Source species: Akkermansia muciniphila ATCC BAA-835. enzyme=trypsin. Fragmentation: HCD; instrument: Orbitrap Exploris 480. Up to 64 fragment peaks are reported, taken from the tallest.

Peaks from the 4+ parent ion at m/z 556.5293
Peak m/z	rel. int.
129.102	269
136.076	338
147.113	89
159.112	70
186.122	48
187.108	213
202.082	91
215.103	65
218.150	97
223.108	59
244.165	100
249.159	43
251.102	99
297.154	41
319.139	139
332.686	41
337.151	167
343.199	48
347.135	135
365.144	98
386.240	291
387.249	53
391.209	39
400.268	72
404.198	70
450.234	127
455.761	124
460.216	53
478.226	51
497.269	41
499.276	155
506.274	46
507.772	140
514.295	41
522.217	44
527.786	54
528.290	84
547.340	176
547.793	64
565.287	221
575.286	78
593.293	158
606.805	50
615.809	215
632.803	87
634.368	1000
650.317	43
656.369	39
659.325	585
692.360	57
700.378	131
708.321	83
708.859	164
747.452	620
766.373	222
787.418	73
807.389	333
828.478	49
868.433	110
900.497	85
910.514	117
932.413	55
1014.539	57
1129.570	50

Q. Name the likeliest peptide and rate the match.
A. VKDYSVDVSTDGEKWQPAAK (confidence 0.99)

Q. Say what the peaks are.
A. {"y1": 147.113, "y2": 218.150, "y4": 386.240, "y5": 514.295, "y6": 700.378, "y7": 828.478, "y9": 1014.539, "y9 2+": 507.772, "y10": 1129.570, "y10 2+": 565.287, "y11 2+": 615.809, "y12 2+": 659.325, "y13 2+": 708.859, "y14 2+": 766.373, "b3": 343.199, "b5": 593.293, "b5 2+": 297.154, "b6": 692.360, "b7": 807.389, "b7 2+": 404.198, "y1-H2O": 129.102, "y5-NH3": 497.269, "y11-H2O 2+": 606.805, "y12-H2O 2+": 650.317, "b5-H2O": 575.286, "internal SV-CO": 159.112, "internal SV": 187.108, "internal VD": 215.103, "internal YS-CO": 223.108, "internal YS": 251.102, "imm Y": 136.076}
Looks chimeric with: GGSYLSFRPK (2+, m/z 556.30): b3 202.082, y2 244.165, b4 365.144, y3 400.268, y5 634.368, y6 747.452, b8 868.433, y7 910.514